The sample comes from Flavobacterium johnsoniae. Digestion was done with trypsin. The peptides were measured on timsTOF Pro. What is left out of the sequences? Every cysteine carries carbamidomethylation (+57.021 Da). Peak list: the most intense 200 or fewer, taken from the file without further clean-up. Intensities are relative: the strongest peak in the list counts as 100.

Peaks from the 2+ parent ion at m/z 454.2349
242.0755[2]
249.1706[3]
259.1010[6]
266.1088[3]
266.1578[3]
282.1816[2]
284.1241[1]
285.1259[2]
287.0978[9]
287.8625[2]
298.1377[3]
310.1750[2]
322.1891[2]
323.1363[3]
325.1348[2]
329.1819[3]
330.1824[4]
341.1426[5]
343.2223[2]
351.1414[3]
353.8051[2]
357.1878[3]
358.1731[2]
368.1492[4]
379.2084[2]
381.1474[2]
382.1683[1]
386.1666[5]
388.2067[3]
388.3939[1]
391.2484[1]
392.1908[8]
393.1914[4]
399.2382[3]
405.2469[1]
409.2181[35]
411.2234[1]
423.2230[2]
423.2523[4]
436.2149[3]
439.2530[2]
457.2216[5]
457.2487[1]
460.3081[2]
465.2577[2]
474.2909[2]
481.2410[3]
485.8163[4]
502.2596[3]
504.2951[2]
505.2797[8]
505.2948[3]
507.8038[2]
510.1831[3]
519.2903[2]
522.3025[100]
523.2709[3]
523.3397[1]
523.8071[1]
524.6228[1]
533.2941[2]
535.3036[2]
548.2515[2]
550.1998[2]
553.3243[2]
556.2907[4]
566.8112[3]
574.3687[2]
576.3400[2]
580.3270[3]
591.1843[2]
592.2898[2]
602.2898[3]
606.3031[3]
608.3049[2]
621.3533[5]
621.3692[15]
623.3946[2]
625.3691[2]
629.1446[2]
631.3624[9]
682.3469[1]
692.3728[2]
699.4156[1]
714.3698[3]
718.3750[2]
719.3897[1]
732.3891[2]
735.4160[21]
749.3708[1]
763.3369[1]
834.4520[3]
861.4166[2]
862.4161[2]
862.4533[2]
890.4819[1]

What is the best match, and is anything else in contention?
GDNVISFR [confident, 99%]

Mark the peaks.
259.1010	a3
287.0978	b3
322.1891	y2
358.1731	a4
386.1666	b4
392.1908	y3-NH3
393.1914	y3-NH3 iso1
409.2181	y3
481.2410	b5-H2O
504.2951	y4-H2O
505.2797	y4-NH3
522.3025	y4
621.3692	y5
735.4160	y6

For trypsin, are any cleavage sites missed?
Missed sites: 0.

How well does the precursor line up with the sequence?
The error is -0.8 ppm, given a calculated m/z of 454.2352.

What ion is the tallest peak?
You are looking at y4 at m/z 522.3025, which corresponds to the last 4 residues (ISFR), charge 1+.